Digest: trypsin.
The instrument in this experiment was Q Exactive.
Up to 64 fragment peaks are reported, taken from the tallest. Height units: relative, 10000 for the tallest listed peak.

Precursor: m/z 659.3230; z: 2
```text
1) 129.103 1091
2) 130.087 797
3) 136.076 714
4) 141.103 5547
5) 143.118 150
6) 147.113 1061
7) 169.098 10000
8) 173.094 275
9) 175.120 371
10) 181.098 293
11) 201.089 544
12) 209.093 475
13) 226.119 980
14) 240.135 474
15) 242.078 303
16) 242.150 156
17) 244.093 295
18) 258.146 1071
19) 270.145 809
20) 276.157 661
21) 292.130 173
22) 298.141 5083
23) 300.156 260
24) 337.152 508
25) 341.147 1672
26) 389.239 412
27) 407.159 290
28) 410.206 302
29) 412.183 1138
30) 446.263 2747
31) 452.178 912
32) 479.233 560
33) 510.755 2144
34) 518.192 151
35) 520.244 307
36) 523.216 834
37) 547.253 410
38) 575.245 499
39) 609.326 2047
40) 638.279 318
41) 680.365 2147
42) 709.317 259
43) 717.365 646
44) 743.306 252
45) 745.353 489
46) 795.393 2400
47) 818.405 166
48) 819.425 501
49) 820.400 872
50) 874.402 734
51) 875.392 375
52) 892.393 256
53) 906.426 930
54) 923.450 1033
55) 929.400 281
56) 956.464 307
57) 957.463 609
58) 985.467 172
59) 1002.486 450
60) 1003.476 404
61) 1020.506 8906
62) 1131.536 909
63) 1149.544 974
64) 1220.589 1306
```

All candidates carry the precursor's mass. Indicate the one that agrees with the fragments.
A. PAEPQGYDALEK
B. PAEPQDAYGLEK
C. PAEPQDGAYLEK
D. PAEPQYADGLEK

B

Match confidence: 0.99
Interpreted peaks:
ion	m/z
y(1)-H2O	129.10
y(1)-NH3	130.09
Y immonium	136.08
a(2)	141.10
y(1)	147.11
b(2)	169.10
int(AE-CO)	173.09
int(AE)	201.09
int(PQ)	226.12
int(QD)	244.09
y(2)-H2O	258.15
a(3)	270.15
y(2)	276.16
int(AYG)	292.13
b(3)	298.14
int(GLE)	300.16
int(PQD)	341.15
y(3)	389.24
int(DAYG)	407.16
int(PQDA)	412.18
y(4)	446.26
y(9)²⁺	510.76
int(PQDAY)	575.25
y(5)	609.33
b(6)	638.28
y(6)	680.37
b(7)	709.32
y(7)	795.39
y(8)-NH3	906.43
y(8)	923.45
b(9)	929.40
y(9)-H2O	1002.49
y(9)-NH3	1003.48
y(9)	1020.51
y(10)-H2O	1131.54
y(10)	1149.54
y(11)	1220.59